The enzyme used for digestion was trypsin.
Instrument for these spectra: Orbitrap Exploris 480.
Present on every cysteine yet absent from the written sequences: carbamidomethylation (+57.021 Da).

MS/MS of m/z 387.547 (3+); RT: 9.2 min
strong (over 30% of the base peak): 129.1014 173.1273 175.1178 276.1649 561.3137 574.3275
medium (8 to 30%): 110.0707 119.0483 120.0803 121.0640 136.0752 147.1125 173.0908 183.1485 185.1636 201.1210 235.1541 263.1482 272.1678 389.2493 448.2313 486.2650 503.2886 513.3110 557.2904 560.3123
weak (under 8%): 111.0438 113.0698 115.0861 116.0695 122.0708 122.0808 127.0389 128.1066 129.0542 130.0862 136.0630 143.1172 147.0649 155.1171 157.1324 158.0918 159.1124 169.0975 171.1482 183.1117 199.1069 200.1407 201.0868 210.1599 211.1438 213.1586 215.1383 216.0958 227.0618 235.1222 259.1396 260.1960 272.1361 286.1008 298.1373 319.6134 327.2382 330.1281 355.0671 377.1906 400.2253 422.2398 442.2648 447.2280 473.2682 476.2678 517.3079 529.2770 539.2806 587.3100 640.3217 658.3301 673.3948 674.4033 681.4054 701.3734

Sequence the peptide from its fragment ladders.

The neutral mass calculated from the precursor m/z 387.547 and charge 3+ is 1159.619 Da.

y ladder as read from the C-terminus, with water plus a proton (19.018) as the base:
y1 175.1178: +156.1000 = R
y2 276.1649: +101.0471 = T
y3 389.2493: +113.0844 = L/I
y4 503.2886: +114.0393 = N
Final y -> MH+: 657.34 = an unread stretch

Here is the b series, read from the N-terminus and starting from a proton (1.007):
b ion 327.2382: +326.2309 = an unread stretch
b ion 442.2648: +115.0266 = D
b ion 557.2904: +115.0256 = D
b ion 658.3301: +101.0397 = T

What the steps support is [326.2309]DDTNLTR; they leave the rest open. Leu and Ile weigh the same, so both are written L.

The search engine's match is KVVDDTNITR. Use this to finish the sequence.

326.2309 Da is KVV, whose residues add up to 326.232.
Peptide mass: 1159.620 Da (calculated).

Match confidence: confident
Fragment annotation: 175.1178 = y1, 276.1649 = y2, 389.2493 = y3, 503.2886 = y4, 327.2382 = b3, 442.2648 = b4, 557.2904 = b5, 658.3301 = b6, 158.0918 = y1-NH3, 259.1396 = y2-NH3, 486.2650 = y4-NH3, 587.3100 = y5-NH3, 210.1599 = b2-H2O, 211.1438 = b2-NH3, 155.1171 = b3-H2O^2+, 539.2806 = b5-H2O, 640.3217 = b6-H2O, 330.1281 = internal VDD